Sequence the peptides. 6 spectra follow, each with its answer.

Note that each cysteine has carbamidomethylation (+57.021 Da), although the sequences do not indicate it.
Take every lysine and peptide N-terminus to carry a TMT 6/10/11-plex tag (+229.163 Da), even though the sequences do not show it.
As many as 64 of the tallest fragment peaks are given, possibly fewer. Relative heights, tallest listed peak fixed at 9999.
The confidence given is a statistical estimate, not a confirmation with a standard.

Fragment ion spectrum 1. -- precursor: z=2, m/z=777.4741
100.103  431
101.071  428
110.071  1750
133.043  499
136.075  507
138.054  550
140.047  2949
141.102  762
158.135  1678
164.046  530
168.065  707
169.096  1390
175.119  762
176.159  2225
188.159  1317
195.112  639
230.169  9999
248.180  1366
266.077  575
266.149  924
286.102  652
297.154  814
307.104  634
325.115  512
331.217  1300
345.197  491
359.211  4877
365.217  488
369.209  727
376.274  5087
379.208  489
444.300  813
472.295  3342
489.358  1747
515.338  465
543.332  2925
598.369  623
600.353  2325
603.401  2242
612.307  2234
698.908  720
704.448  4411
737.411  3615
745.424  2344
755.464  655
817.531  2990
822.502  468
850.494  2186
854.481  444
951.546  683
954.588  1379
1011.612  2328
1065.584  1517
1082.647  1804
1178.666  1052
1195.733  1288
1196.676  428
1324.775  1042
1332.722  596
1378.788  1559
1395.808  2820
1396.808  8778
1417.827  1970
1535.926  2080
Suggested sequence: ELAGHLTNLK, 99%
Molecular formula: C64[13C]8H122N16[15N]2O19; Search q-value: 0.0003; Measured neutral mass: 1552.934 Da; Order taken from the database: none
Identified fragments:
100.103  431 <unassigned>
101.071  428 <unassigned>
110.071  1750 <immonium H>
133.043  499 <unassigned>
136.075  507 <unassigned>
138.054  550 <unassigned>
140.047  2949 <unassigned>
141.102  762 <unassigned>
158.135  1678 <unassigned>
164.046  530 <unassigned>
168.065  707 <unassigned>
169.096  1390 <unassigned>
175.119  762 <unassigned>
176.159  2225 <unassigned>
188.159  1317 <unassigned>
195.112  639 <unassigned>
230.169  9999 <cleaved tag>
248.180  1366 <unassigned>
266.077  575 <unassigned>
266.149  924 <unassigned>
286.102  652 <unassigned>
297.154  814 <unassigned>
307.104  634 <unassigned>
325.115  512 <unassigned>
331.217  1300 <a1>
345.197  491 <unassigned>
359.211  4877 <b1>
365.217  488 <unassigned>
369.209  727 <b5^2+>
376.274  5087 <y1>
379.208  489 <int LAGH>
444.300  813 <a2>
472.295  3342 <b2>
489.358  1747 <y2>
515.338  465 <a3>
543.332  2925 <b3>
598.369  623 <y9^2+>
600.353  2325 <b4>
603.401  2242 <y3>
612.307  2234 <unassigned>
698.908  720 <unassigned>
704.448  4411 <y4>
737.411  3615 <b5>
745.424  2344 <unassigned>
755.464  655 <unassigned>
817.531  2990 <y5>
822.502  468 <a6>
850.494  2186 <b6>
854.481  444 <unassigned>
951.546  683 <b7>
954.588  1379 <y6>
1011.612  2328 <y7>
1065.584  1517 <b8>
1082.647  1804 <y8>
1178.666  1052 <b9>
1195.733  1288 <y9>
1196.676  428 <unassigned>
1324.775  1042 <unassigned>
1332.722  596 <unassigned>
1378.788  1559 <unassigned>
1395.808  2820 <unassigned>
1396.808  8778 <unassigned>
1417.827  1970 <unassigned>
1535.926  2080 <unassigned>

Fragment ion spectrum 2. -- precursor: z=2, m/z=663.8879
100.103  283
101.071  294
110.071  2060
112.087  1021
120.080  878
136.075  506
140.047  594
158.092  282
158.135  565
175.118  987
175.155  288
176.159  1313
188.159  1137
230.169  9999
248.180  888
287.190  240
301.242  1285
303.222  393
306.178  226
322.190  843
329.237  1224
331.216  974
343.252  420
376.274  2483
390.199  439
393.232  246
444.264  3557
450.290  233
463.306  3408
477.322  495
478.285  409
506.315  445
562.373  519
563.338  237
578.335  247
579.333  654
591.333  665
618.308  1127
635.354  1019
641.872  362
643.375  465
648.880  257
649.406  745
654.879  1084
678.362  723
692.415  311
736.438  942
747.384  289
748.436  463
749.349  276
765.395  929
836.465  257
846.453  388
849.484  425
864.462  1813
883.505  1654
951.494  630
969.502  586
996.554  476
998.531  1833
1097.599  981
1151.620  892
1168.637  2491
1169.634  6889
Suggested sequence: VDFSSVSK, 99%
Molecular formula: C54[13C]8H101N11[15N]2O18; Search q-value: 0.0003; Measured neutral mass: 1325.761 Da; Order taken from the database: none
Identified fragments:
100.103  283 <unassigned>
101.071  294 <unassigned>
110.071  2060 <unassigned>
112.087  1021 <unassigned>
120.080  878 <immonium F>
136.075  506 <unassigned>
140.047  594 <unassigned>
158.092  282 <unassigned>
158.135  565 <unassigned>
175.118  987 <unassigned>
175.155  288 <unassigned>
176.159  1313 <unassigned>
188.159  1137 <unassigned>
230.169  9999 <cleaved tag>
248.180  888 <unassigned>
287.190  240 <unassigned>
301.242  1285 <a1>
303.222  393 <unassigned>
306.178  226 <unassigned>
322.190  843 <unassigned>
329.237  1224 <b1>
331.216  974 <unassigned>
343.252  420 <unassigned>
376.274  2483 <y1>
390.199  439 <unassigned>
393.232  246 <unassigned>
444.264  3557 <b2>
450.290  233 <unassigned>
463.306  3408 <y2>
477.322  495 <unassigned>
478.285  409 <unassigned>
506.315  445 <unassigned>
562.373  519 <y3>
563.338  237 <a3>
578.335  247 <unassigned>
579.333  654 <unassigned>
591.333  665 <b3>
618.308  1127 <unassigned>
635.354  1019 <unassigned>
641.872  362 <unassigned>
643.375  465 <unassigned>
648.880  257 <unassigned>
649.406  745 <y4>
654.879  1084 <prec-18^2+>
678.362  723 <b4>
692.415  311 <unassigned>
736.438  942 <y5>
747.384  289 <b5-18>
748.436  463 <unassigned>
749.349  276 <unassigned>
765.395  929 <b5>
836.465  257 <a6>
846.453  388 <b6-18>
849.484  425 <unassigned>
864.462  1813 <b6>
883.505  1654 <y6>
951.494  630 <b7>
969.502  586 <unassigned>
996.554  476 <unassigned>
998.531  1833 <y7>
1097.599  981 <unassigned>
1151.620  892 <unassigned>
1168.637  2491 <unassigned>
1169.634  6889 <unassigned>

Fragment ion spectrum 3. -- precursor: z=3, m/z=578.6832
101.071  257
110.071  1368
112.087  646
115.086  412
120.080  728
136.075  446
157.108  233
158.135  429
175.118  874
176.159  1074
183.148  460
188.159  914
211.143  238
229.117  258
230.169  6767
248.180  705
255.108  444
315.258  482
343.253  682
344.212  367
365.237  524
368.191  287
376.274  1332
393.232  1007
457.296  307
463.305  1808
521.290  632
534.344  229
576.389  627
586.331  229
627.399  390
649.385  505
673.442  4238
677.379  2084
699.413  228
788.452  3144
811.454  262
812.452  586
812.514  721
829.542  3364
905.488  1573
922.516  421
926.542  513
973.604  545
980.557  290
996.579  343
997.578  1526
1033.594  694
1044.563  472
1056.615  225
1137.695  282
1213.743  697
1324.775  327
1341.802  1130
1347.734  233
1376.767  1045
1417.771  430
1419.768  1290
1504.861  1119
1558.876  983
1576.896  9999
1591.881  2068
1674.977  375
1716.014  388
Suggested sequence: YQGVIDRPLSK, 99%
Molecular formula: C73[13C]8H134N18[15N]2O21; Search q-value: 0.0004; Measured neutral mass: 1733.028 Da; Order taken from the database: G3-V4, I5-D6
Identified fragments:
101.071  257 <immonium Q>
110.071  1368 <unassigned>
112.087  646 <immonium R-17>
115.086  412 <unassigned>
120.080  728 <unassigned>
136.075  446 <immonium Y>
157.108  233 <unassigned>
158.135  429 <unassigned>
175.118  874 <unassigned>
176.159  1074 <unassigned>
183.148  460 <unassigned>
188.159  914 <unassigned>
211.143  238 <unassigned>
229.117  258 <unassigned>
230.169  6767 <cleaved tag>
248.180  705 <unassigned>
255.108  444 <unassigned>
315.258  482 <unassigned>
343.253  682 <unassigned>
344.212  367 <unassigned>
365.237  524 <a1>
368.191  287 <unassigned>
376.274  1332 <y1>
393.232  1007 <b1>
457.296  307 <unassigned>
463.305  1808 <y2>
521.290  632 <b2>
534.344  229 <unassigned>
576.389  627 <y3>
586.331  229 <unassigned>
627.399  390 <unassigned>
649.385  505 <a4>
673.442  4238 <y4>
677.379  2084 <b4>
699.413  228 <unassigned>
788.452  3144 <unassigned>
811.454  262 <unassigned>
812.452  586 <unassigned>
812.514  721 <y5-17>
829.542  3364 <y5>
905.488  1573 <b6>
922.516  421 <unassigned>
926.542  513 <unassigned>
973.604  545 <unassigned>
980.557  290 <unassigned>
996.579  343 <unassigned>
997.578  1526 <unassigned>
1033.594  694 <unassigned>
1044.563  472 <b7-17>
1056.615  225 <unassigned>
1137.695  282 <unassigned>
1213.743  697 <y9>
1324.775  327 <y10-17>
1341.802  1130 <y10>
1347.734  233 <unassigned>
1376.767  1045 <unassigned>
1417.771  430 <unassigned>
1419.768  1290 <unassigned>
1504.861  1119 <unassigned>
1558.876  983 <unassigned>
1576.896  9999 <unassigned>
1591.881  2068 <unassigned>
1674.977  375 <unassigned>
1716.014  388 <unassigned>

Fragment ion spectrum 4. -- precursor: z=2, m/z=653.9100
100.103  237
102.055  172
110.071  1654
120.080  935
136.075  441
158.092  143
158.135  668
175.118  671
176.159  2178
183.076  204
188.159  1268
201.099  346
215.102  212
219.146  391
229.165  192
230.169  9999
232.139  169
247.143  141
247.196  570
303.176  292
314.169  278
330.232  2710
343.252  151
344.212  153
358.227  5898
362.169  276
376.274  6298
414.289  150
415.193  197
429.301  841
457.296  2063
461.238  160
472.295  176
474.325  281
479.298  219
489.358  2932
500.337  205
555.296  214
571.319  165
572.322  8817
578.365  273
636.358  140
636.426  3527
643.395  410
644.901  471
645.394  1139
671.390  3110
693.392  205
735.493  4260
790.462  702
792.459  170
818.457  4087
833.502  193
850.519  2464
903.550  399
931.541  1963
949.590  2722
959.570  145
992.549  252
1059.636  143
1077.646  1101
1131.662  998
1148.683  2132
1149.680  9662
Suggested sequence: QVDVFIK, 99%
Molecular formula: C56[13C]8H105N11[15N]2O15; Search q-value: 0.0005; Measured neutral mass: 1305.805 Da; Order taken from the database: none
Identified fragments:
100.103  237 <unassigned>
102.055  172 <unassigned>
110.071  1654 <unassigned>
120.080  935 <immonium F>
136.075  441 <unassigned>
158.092  143 <unassigned>
158.135  668 <unassigned>
175.118  671 <unassigned>
176.159  2178 <unassigned>
183.076  204 <unassigned>
188.159  1268 <unassigned>
201.099  346 <unassigned>
215.102  212 <int VD>
219.146  391 <unassigned>
229.165  192 <unassigned>
230.169  9999 <cleaved tag>
232.139  169 <unassigned>
247.143  141 <int VF>
247.196  570 <unassigned>
303.176  292 <unassigned>
314.169  278 <int VDV>
330.232  2710 <a1>
343.252  151 <unassigned>
344.212  153 <unassigned>
358.227  5898 <b1>
362.169  276 <int DVF>
376.274  6298 <y1>
414.289  150 <unassigned>
415.193  197 <unassigned>
429.301  841 <a2>
457.296  2063 <b2>
461.238  160 <int VDVF>
472.295  176 <unassigned>
474.325  281 <unassigned>
479.298  219 <unassigned>
489.358  2932 <y2>
500.337  205 <unassigned>
555.296  214 <b3-17>
571.319  165 <unassigned>
572.322  8817 <b3>
578.365  273 <unassigned>
636.358  140 <unassigned>
636.426  3527 <y3>
643.395  410 <a4>
644.901  471 <prec-18^2+>
645.394  1139 <prec-17^2+>
671.390  3110 <b4>
693.392  205 <unassigned>
735.493  4260 <y4>
790.462  702 <a5>
792.459  170 <unassigned>
818.457  4087 <b5>
833.502  193 <unassigned>
850.519  2464 <y5>
903.550  399 <a6>
931.541  1963 <b6>
949.590  2722 <y6>
959.570  145 <unassigned>
992.549  252 <unassigned>
1059.636  143 <unassigned>
1077.646  1101 <unassigned>
1131.662  998 <unassigned>
1148.683  2132 <unassigned>
1149.680  9662 <unassigned>

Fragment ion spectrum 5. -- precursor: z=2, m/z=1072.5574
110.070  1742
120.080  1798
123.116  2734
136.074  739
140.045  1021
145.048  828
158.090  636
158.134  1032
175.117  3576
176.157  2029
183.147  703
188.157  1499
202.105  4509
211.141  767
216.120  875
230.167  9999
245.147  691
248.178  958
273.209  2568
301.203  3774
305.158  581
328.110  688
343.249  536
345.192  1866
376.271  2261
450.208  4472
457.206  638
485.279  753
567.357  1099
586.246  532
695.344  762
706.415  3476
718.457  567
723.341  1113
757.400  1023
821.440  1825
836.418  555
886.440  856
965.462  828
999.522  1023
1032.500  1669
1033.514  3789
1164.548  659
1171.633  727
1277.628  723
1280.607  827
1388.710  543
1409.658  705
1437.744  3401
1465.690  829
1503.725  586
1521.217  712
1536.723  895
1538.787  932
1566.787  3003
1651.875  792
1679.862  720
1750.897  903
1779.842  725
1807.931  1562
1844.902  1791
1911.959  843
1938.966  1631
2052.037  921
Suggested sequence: APLMDELLPGLTVDGMSR, 90%
Molecular formula: C90[13C]4H159N22[15N]O29S2; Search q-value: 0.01; Measured neutral mass: 2143.100 Da; Order taken from the database: P2-D5, P9-D14, G15-S17
Identified fragments:
110.070  1742 <unassigned>
120.080  1798 <unassigned>
123.116  2734 <unassigned>
136.074  739 <unassigned>
140.045  1021 <unassigned>
145.048  828 <unassigned>
158.090  636 <y1-17>
158.134  1032 <unassigned>
175.117  3576 <y1>
176.157  2029 <unassigned>
183.147  703 <unassigned>
188.157  1499 <unassigned>
202.105  4509 <unassigned>
211.141  767 <unassigned>
216.120  875 <unassigned>
230.167  9999 <cleaved tag>
245.147  691 <unassigned>
248.178  958 <unassigned>
273.209  2568 <a1>
301.203  3774 <b1>
305.158  581 <unassigned>
328.110  688 <unassigned>
343.249  536 <unassigned>
345.192  1866 <unassigned>
376.271  2261 <unassigned>
450.208  4472 <y4>
457.206  638 <int PLMD>
485.279  753 <unassigned>
567.357  1099 <unassigned>
586.246  532 <int PLMDE>
695.344  762 <unassigned>
706.415  3476 <unassigned>
718.457  567 <unassigned>
723.341  1113 <unassigned>
757.400  1023 <b5>
821.440  1825 <unassigned>
836.418  555 <unassigned>
886.440  856 <b6>
965.462  828 <unassigned>
999.522  1023 <b7>
1032.500  1669 <y10>
1033.514  3789 <unassigned>
1164.548  659 <unassigned>
1171.633  727 <unassigned>
1277.628  723 <unassigned>
1280.607  827 <unassigned>
1388.710  543 <unassigned>
1409.658  705 <unassigned>
1437.744  3401 <unassigned>
1465.690  829 <unassigned>
1503.725  586 <unassigned>
1521.217  712 <unassigned>
1536.723  895 <unassigned>
1538.787  932 <unassigned>
1566.787  3003 <unassigned>
1651.875  792 <unassigned>
1679.862  720 <unassigned>
1750.897  903 <unassigned>
1779.842  725 <unassigned>
1807.931  1562 <unassigned>
1844.902  1791 <unassigned>
1911.959  843 <unassigned>
1938.966  1631 <unassigned>
2052.037  921 <unassigned>

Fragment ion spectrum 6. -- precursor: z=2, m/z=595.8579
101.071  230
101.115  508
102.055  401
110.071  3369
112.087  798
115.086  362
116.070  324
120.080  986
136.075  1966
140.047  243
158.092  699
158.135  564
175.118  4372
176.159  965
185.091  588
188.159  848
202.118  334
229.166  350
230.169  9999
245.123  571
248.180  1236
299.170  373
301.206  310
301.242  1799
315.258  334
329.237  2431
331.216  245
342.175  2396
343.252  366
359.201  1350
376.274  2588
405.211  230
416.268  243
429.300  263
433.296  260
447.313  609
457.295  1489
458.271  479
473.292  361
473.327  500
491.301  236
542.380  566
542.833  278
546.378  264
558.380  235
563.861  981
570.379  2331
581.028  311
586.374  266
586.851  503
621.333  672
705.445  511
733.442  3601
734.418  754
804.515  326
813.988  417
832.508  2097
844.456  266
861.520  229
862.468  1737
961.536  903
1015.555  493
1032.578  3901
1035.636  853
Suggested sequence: VQLYVPSR, 99%
Molecular formula: C52[13C]4H92N13[15N]O14; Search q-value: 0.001; Measured neutral mass: 1189.701 Da; Order taken from the database: P6-S7
Identified fragments:
101.071  230 <immonium Q>
101.115  508 <unassigned>
102.055  401 <unassigned>
110.071  3369 <unassigned>
112.087  798 <immonium R-17>
115.086  362 <unassigned>
116.070  324 <unassigned>
120.080  986 <unassigned>
136.075  1966 <immonium Y>
140.047  243 <unassigned>
158.092  699 <y1-17>
158.135  564 <unassigned>
175.118  4372 <y1>
176.159  965 <unassigned>
185.091  588 <int PS>
188.159  848 <unassigned>
202.118  334 <unassigned>
229.166  350 <unassigned>
230.169  9999 <cleaved tag>
245.123  571 <y2-17>
248.180  1236 <unassigned>
299.170  373 <unassigned>
301.206  310 <unassigned>
301.242  1799 <a1>
315.258  334 <unassigned>
329.237  2431 <b1>
331.216  245 <unassigned>
342.175  2396 <y3-17>
343.252  366 <unassigned>
359.201  1350 <y3>
376.274  2588 <unassigned>
405.211  230 <int QLY>
416.268  243 <unassigned>
429.300  263 <a2>
433.296  260 <unassigned>
447.313  609 <unassigned>
457.295  1489 <b2>
458.271  479 <y4>
473.292  361 <unassigned>
473.327  500 <unassigned>
491.301  236 <unassigned>
542.380  566 <a3>
542.833  278 <unassigned>
546.378  264 <unassigned>
558.380  235 <unassigned>
563.861  981 <unassigned>
570.379  2331 <b3>
581.028  311 <unassigned>
586.374  266 <unassigned>
586.851  503 <prec-18^2+>
621.333  672 <y5>
705.445  511 <a4>
733.442  3601 <b4>
734.418  754 <y6>
804.515  326 <a5>
813.988  417 <unassigned>
832.508  2097 <b5>
844.456  266 <y7-18>
861.520  229 <unassigned>
862.468  1737 <y7>
961.536  903 <unassigned>
1015.555  493 <unassigned>
1032.578  3901 <unassigned>
1035.636  853 <unassigned>

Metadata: The biological source of the sample is Nematostella vectensis. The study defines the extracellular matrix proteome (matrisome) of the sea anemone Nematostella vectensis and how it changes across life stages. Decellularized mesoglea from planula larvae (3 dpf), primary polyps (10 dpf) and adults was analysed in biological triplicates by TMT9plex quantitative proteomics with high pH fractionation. Sample conditions: material: decellularized mesoglea (extracellular matrix). Digestion enzyme: trypsin. The instrument was Q Exactive.